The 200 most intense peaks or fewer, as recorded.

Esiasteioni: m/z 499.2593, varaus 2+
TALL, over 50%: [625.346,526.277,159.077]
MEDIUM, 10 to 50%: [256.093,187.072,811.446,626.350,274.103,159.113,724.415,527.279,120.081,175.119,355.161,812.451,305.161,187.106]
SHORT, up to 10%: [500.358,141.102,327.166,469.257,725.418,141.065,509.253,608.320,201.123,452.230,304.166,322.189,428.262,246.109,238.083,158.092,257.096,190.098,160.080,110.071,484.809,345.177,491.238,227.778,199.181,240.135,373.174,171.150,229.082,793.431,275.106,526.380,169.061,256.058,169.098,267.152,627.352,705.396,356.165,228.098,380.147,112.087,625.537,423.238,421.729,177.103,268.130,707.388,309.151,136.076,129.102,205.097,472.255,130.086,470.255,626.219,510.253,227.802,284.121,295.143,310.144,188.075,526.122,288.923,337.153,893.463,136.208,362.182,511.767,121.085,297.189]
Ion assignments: imm R-NH3 = 112.09; imm F = 120.08; imm F isotope = 121.09; y1-NH3 = 158.09; a2 = 159.08; int. SV-CO = 159.11; a2 isotope = 160.08; b2-H2O = 169.06; int. SV-H2O = 169.10; y1 = 175.12; int. GF-CO = 177.10; b2 = 187.07; int. SV = 187.11; b2 isotope = 188.08; int. GF = 205.10; a3 = 246.11; b3-H2O = 256.09; b3-H2O isotope = 257.10; b3 = 274.10; b3 isotope = 275.11; int. FF = 295.14; int. VGF = 304.17; y2-NH3 = 305.16; y2 = 322.19; a4 = 345.18; b4-H2O = 355.16; b4-H2O isotope = 356.17; b4 = 373.17; y3-NH3 = 452.23; y3 = 469.26; y4-NH3 = 509.25; y4-NH3 isotope = 510.25; y4 = 526.28; y4 isotope = 527.28; y5-NH3 = 608.32; y5 = 625.35; y5 isotope = 626.35; y5 2nd isotope = 627.35; y6-NH3 = 707.39; y6 = 724.42; y6 isotope = 725.42; y7-H2O = 793.43; y7 = 811.45; y7 isotope = 812.45
Hits: {"DASVVGFFR": "99%"}
PTMs: none
Precursor error: +1.2 ppm
Explained intensity: 85%
Cleavages seen: 7 of 8
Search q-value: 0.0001
From protein: Protein disulfide-isomerase A3 (Pdia3, P27773)
Residues: 153-161
Protein's organism: Mus musculus
Measured neutral mass: 996.504 Da
Residues whose order the peaks leave open: D1-A2

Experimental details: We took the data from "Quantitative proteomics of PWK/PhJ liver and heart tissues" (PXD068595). Organism of origin: Mus musculus. The sample: strain: PWK/PhJ; material: heart. Protease for the digest: trypsin. Spectra from Orbitrap Exploris 480, fragmentation method HCD.